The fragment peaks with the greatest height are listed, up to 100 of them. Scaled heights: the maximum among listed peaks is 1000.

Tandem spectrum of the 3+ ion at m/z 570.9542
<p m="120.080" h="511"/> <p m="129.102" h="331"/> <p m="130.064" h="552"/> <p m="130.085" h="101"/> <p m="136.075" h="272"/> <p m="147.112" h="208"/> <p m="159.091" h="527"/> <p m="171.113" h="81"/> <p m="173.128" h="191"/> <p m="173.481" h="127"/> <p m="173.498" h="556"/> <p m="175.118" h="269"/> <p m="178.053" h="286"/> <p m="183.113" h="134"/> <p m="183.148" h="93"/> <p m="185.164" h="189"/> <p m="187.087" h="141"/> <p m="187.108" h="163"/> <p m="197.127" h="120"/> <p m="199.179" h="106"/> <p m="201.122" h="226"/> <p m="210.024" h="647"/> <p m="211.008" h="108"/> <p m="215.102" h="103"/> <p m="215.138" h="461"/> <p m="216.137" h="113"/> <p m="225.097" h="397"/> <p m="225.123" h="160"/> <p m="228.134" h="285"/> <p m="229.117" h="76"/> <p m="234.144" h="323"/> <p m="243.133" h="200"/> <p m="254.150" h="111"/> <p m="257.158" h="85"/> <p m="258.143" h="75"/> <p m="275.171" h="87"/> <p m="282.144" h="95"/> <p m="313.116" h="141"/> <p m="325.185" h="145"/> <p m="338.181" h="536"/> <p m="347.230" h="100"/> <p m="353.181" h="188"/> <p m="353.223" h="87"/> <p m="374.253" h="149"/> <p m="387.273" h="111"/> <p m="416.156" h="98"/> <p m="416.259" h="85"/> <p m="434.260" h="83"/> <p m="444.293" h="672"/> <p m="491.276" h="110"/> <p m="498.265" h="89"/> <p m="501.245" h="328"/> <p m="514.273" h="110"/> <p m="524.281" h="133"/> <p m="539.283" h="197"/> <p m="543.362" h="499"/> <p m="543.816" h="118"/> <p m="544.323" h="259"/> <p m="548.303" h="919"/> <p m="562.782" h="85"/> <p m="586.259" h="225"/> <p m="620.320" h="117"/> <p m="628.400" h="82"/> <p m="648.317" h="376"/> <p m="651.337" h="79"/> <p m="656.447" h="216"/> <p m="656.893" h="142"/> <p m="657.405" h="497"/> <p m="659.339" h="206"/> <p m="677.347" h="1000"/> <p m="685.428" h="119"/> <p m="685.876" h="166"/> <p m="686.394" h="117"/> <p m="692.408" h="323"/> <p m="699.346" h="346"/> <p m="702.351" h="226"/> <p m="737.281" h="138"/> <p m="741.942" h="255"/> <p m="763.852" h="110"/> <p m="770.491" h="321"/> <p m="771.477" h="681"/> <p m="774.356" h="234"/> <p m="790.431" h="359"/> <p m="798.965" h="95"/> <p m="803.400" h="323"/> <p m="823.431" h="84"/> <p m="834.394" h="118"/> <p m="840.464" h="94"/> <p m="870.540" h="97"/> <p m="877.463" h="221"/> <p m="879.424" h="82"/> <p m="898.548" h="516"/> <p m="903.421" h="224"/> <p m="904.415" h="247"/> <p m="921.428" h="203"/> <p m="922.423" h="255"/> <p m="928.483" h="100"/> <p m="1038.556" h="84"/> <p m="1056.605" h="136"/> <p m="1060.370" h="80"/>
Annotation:
677.347: y7
548.303: y6
338.181: b3
159.091: imm. W
120.080: imm. F
225.097: b2
648.317: b5
790.431: y8
129.102: y1-18
501.245: b4
234.144: y2
803.400: y14-18(2+)
136.075: imm. Y
903.421: b7-18
877.463: y9
147.112: y1
659.339: y7-18
921.428: b7
834.394: b6
620.320: a5
216.137: y2-18
491.276: y5
130.085: y1-17
347.230: y3
434.260: y4
258.143: int. GSL
Matches:
1) SHIYFWSLEGGSLSK - 99%
Modifications: none; Calculated mass: 1709.8413 Da; Backbone bonds with an ion: 13 of 14; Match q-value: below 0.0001; Protein match: Echinoderm microtubule-associated protein-like 2 (Eml2, Q7TNG5); Location: 227-241; Neutral mass: 1709.841 Da; Stretches of unproven order: S1-H2

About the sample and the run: Source organism: Mus musculus. The peptides result from digestion with trypsin. Note that the data were acquired on Orbitrap Fusion Lumos with HCD fragmentation.